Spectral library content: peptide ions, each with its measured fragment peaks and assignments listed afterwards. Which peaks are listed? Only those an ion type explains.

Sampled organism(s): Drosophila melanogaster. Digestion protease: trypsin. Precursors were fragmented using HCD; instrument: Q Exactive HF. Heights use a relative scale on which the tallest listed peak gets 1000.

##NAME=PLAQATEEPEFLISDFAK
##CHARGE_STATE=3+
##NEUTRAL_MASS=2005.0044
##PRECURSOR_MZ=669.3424
| peak_mz | I | ion |
| ---: | ---: | ---: |
| 147.11 | 106 | y1 |
| 183.15 | 89 | a2 |
| 199.11 | 229 | internal EP-CO |
| 199.18 | 75 | internal LI-CO |
| 200.10 | 42 | internal AQ |
| 211.14 | 95 | b2 |
| 218.15 | 139 | y2 |
| 227.10 | 402 | internal EP |
| 227.18 | 36 | internal LI |
| 231.10 | 35 | internal TE |
| 233.16 | 142 | internal FL-CO |
| 241.08 | 44 | internal EE-H2O |
| 259.09 | 59 | internal EE |
| 261.16 | 71 | internal FL |
| 282.18 | 108 | b3 |
| 316.15 | 56 | internal ISD |
| 350.14 | 107 | internal SDF |
| 360.14 | 50 | internal TEE |
| 365.22 | 248 | y3 |
| 374.17 | 167 | internal PEF |
| 393.22 | 54 | b4-NH3 |
| 410.24 | 257 | b4 |
| 421.17 | 85 | internal SDFA |
| 431.18 | 37 | internal ATEE |
| 453.28 | 48 | a5 |
| 463.22 | 36 | y4-NH3 |
| 480.25 | 122 | y4 |
| 481.28 | 184 | b5 |
| 487.26 | 62 | internal PEFL |
| 564.32 | 137 | b6-H2O |
| 567.28 | 778 | y5 |
| 574.80 | 42 | y10-H2O(2+) |
| 582.33 | 132 | b6 |
| 583.81 | 135 | y10(2+) |
| 600.34 | 34 | internal PEFLI |
| 680.36 | 1000 | y6 |
| 693.36 | 145 | b7-H2O |
| 711.37 | 215 | b7 |
| 793.45 | 643 | y7 |
| 822.40 | 182 | b8-H2O |
| 823.39 | 88 | b8-NH3 |
| 840.41 | 687 | b8 |
| 940.52 | 668 | y8 |
| 1048.49 | 107 | b10-H2O |
| 1052.54 | 64 | y9-NH3 |
| 1066.51 | 445 | b10 |
| 1069.57 | 194 | y9 |
| 1166.62 | 235 | y10 |
| 1195.56 | 48 | b11-H2O |
| 1213.58 | 136 | b11 |
Conf.: 0.99

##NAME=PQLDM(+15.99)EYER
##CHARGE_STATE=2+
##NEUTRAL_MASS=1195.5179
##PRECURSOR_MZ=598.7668
| peak_mz | I | ion |
| ---: | ---: | ---: |
| 86.10 | 331 | immonium L/I |
| 136.08 | 260 | immonium Y |
| 175.12 | 251 | y1 |
| 198.12 | 318 | a2 |
| 226.12 | 1000 | b2 |
| 304.16 | 113 | y2 |
| 454.23 | 155 | b4 |
| 541.23 | 167 | y8-H2O(2+) |
| 679.30 | 340 | y5-CH4SO |
| 794.33 | 411 | y6-CH4SO |
| 858.33 | 354 | y6 |
| 907.42 | 977 | y7-CH4SO |
| 971.41 | 633 | y7 |
| 1099.49 | 332 | y8 |
Conf.: 0.99